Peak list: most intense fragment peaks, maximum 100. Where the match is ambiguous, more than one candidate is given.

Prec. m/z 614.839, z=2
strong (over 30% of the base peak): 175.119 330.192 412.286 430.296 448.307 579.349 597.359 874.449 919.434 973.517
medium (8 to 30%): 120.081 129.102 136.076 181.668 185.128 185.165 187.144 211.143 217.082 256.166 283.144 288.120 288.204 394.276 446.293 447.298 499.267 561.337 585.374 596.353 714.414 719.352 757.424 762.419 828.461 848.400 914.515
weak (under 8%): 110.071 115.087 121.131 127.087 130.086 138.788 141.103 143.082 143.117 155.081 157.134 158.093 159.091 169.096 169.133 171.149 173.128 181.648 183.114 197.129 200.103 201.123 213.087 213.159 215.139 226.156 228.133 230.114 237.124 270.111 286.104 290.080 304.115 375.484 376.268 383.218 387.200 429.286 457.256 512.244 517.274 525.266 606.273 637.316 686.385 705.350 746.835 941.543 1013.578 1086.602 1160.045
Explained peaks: y(1) 175.119, y(2) 288.204, y(5) 585.374, y(6) 714.414, y(7) 874.449, y(8) 973.517, y(9) 1086.602, b(2) 143.082, b(3) 256.166, y(1)-NH3 158.093, a(2) 115.087
Possible sequences: {"AALVC[Carbamidomethyl]EPVTIR": "firm"}
Modifications: carbamidomethylation on C5; Monoisotopic mass: 1227.6645 Da; Matched intensity: 19%; Cleavages seen: 7 of 10; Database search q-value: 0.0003; Protein match: Uncharacterized glycosyltransferase Rv1514c (Rv1514c, P9WMX9); Location: 184-194; Precursor neutral mass: 1227.663 Da; Residues whose order the peaks leave open: P7-T9

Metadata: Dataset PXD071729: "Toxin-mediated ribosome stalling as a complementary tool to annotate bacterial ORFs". Sample source (organism): Mycobacterium tuberculosis H37Rv. Proteolytic enzyme: trypsin. Recorded on Orbitrap Eclipse.